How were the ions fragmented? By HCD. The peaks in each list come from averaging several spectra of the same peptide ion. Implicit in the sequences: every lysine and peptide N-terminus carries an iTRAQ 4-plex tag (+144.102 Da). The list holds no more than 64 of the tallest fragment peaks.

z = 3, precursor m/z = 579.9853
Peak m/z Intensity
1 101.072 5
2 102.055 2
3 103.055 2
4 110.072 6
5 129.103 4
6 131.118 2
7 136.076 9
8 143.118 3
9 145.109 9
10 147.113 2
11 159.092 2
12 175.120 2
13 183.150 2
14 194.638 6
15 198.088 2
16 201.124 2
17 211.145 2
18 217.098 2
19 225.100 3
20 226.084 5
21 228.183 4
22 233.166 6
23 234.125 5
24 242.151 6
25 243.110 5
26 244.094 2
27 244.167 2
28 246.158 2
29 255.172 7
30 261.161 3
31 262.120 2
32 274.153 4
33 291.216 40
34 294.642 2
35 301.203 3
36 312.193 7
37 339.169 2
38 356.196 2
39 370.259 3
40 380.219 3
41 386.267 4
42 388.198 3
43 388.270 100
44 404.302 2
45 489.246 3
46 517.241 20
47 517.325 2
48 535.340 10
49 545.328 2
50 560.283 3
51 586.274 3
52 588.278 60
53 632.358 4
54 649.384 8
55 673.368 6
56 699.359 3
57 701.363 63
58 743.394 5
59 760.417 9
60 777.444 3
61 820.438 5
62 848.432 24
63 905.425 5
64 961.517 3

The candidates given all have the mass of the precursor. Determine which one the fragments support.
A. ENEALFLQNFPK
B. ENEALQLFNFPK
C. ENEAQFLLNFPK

Best fit: A

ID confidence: 99%
Annotation: y2 (388.27) | b5 (701.36) | b4 (588.28) | y1 (291.22) | b6 (848.43) | b3 (517.24) | y3 (535.34) | whole tag (145.11) | y5-NH3 (760.42) | y4 (649.38) | int(LQ) (242.15) | y2 2+ (194.64) | int(LF-CO) (233.17) | a5 (673.37) | immonium Q (101.07) | int(QN) (243.11) | a6 (820.44) | int(NF-CO) (234.13) | int(NE-H2O) (226.08) | b1 (274.15) | y4-NH3 (632.36) | b2 (388.20) | a4 (560.28) | int(LF) (261.16) | a3 (489.25) | y2-H2O (370.26) | b7 (961.52) | y5 (777.44) | int(NF) (262.12) | y3-H2O (517.33) | immonium E (102.06) | int(LQN) (356.20) | a1 (246.16) | int(NE) (244.09)